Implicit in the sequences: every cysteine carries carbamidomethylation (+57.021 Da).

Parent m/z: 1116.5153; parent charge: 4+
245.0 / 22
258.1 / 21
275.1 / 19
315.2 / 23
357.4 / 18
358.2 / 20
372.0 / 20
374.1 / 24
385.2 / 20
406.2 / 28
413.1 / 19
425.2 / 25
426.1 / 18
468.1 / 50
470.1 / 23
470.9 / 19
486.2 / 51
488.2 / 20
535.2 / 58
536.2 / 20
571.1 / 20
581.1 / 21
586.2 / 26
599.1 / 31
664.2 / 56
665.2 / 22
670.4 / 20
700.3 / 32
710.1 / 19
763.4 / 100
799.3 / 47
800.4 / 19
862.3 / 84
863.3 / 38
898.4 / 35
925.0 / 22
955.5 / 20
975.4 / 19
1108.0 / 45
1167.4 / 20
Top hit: EGVEAIEAVGQEFDPNLHQAVM[+15.9949]QAEDENYGSNIVVEEMQK (prob. 90%)
Elemental formula: C189H292N50O71S2; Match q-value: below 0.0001; Protein: Protein GrpE (grpE, P15874); Position in protein: 130-169; Residues whose order the peaks leave open: E1-A5, E7-A8, Q11-N32, Q39-K40
Ion assignments: a3 or y2-NH3 at 258.1, y2 at 275.1, y3 at 406.2, b5-H2O at 468.1, b5 at 486.2, y8^2 at 488.2, y4 at 535.2, y4 13C at 536.2, b6 at 599.1, y5 at 664.2, y5 13C at 665.2, b7-H2O at 710.1, y6 at 763.4, b8 at 799.3, b8 13C at 800.4, y7 at 862.3, y7 13C at 863.3, b9 at 898.4, b10 at 955.5, y8 at 975.4

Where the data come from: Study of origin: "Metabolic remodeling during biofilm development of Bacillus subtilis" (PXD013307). Species sampled: Bacillus subtilis subsp. subtilis NCIB 3610 = ATCC 6051 = DSM 10. Recorded for this sample: strain: NCIB 3610; material: pellicle biofilm cells; time: 32 h. The digesting enzyme was trypsin. Which fragmentation method? HCD. Low-resolution MS/MS; allow 0.5 m/z on fragment masses.